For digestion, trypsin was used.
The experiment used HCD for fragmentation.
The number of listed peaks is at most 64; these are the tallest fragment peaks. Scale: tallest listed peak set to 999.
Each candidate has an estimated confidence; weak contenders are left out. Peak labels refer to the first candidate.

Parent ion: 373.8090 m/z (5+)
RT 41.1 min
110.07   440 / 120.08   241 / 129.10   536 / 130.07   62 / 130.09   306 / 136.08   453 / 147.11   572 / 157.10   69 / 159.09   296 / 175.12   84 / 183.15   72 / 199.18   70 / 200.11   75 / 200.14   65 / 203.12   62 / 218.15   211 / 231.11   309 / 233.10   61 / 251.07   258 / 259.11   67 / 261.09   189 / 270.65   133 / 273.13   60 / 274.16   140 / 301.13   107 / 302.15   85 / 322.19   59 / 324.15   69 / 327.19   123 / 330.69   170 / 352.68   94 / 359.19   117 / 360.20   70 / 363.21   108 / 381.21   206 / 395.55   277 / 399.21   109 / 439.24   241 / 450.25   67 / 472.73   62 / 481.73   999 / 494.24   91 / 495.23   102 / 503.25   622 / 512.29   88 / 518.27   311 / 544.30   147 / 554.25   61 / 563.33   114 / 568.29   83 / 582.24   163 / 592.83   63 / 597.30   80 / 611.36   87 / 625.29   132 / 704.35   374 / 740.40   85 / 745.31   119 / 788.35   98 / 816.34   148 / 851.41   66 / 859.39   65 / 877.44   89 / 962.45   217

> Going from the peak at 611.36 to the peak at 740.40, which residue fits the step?
Observed difference: 129.04. Matching residue: glutamate (E). Residue mass: 129.04.

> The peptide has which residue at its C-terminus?
Arginine (R)

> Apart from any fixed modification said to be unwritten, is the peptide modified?
No, there is none to report.

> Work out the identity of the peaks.
175.12 [y1 +R], 399.21 [y3 +HS], 200.11 [y3²⁺], 512.29 [y4 +I], 611.36 [y5 +V], 740.40 [y6 +E], 439.24 [y7²⁺ +H], 544.30 [y9²⁺ +PI], 363.21 [y9³⁺], 592.83 [y10²⁺ +P], 395.55 [y10³⁺], 568.29 [b5], 110.07 [Imm-H], 136.08 [Imm-Y]

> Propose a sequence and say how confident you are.
1. GPHYLLPPIHEVIHSR	99%

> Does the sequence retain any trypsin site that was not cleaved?
None.

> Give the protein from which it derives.
Hyaluronan and proteoglycan link protein 2 (Hapln2, Q9ESM3, Mus musculus), residues 34 to 49.

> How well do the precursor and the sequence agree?
Theoretical m/z 373.8094; mass error -1.2 ppm.